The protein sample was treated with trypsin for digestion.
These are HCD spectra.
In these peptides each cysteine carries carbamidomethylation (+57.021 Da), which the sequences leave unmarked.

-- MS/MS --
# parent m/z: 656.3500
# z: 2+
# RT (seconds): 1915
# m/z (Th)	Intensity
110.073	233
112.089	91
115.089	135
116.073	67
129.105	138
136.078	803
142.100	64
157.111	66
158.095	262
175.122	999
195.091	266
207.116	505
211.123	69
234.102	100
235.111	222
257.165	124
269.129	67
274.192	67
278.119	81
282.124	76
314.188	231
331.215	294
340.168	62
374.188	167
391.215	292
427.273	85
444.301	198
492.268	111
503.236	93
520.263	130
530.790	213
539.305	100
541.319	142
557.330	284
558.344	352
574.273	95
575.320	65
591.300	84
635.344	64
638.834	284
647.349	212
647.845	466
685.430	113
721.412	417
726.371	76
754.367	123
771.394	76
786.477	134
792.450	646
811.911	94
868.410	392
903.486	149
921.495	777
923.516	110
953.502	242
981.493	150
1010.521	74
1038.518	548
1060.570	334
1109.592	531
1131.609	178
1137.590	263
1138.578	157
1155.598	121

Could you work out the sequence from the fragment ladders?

A precursor at m/z 656.3500 with charge 2+ means a neutral mass of 1310.685 Da.

y fragments, read from the C-terminus, starting with one water and one proton (19.018):
y1 175.122: +156.104 = R
y2 274.192: +99.070 = V
y3 331.215: +57.023 = G
y4 444.301: +113.086 = L/I
y5 558.344: +114.043 = N
y6 721.412: +163.068 = Y
y7 792.450: +71.038 = A
y8 921.495: +129.045 = E
Final y -> MH+: 390.20 = residues not identified by this step

The b-ion series, read from the N-terminus, with a start of 1.007 (one proton):
b2 235.111: +234.104 = tentatively A + Y, or F + S, or H + P, order unknown
b3 391.215: +156.104 = R
b4 520.263: +129.048 = E
b5 591.300: +71.037 = A
b6 754.367: +163.067 = Y
b7 868.410: +114.043 = N
b8 981.493: +113.083 = L/I
b9 1038.518: +57.025 = G
b10 1137.590: +99.072 = V
Delta (MH+ - H2O - last b): 156.09 = R

Together the steps give <gap 234.104>REAYNLGVR, with each open stretch written as its mass. Any L could be I.

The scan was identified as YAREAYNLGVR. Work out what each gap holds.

234.104 = YA (calculated 234.100)
Peptide mass: 1310.673 Da (calculated).

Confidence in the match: 0.99
Peak identities: y1+ at 175.12, Imm-Y at 136.08, y8+ at 921.50, y7+ at 792.45, b9+ at 1038.52, a10+ at 1109.59, a2+ at 207.12, precursor-NH3++ at 647.85, y6+ at 721.41, b7+ at 868.41, y5+ at 558.34, y9-NH3+ at 1060.57, y3+ at 331.22, b3+ at 391.22, b10+ at 1137.59, y1-NH3+ at 158.10, a8+ at 953.50, y3-NH3+ at 314.19, b2+ at 235.11, y9-NH3++ at 530.79, precursor-H2O++ at 647.35, y4+ at 444.30, y10-NH3+ at 1131.61, b3-NH3+ at 374.19, b8+ at 981.49, y8-H2O+ at 903.49, y5-NH3+ at 541.32, b4+ at 520.26, y2-NH3+ at 257.17, b6+ at 754.37, a4+ at 492.27, y9++ at 539.31, b5-NH3+ at 574.27, b4-NH3+ at 503.24, Imm-R-NH3 at 112.09, y4-NH3+ at 427.27, b5+ at 591.30, int YN at 278.12, a6+ at 726.37, a9+ at 1010.52, y2+ at 274.19, y1-H2O+ at 157.11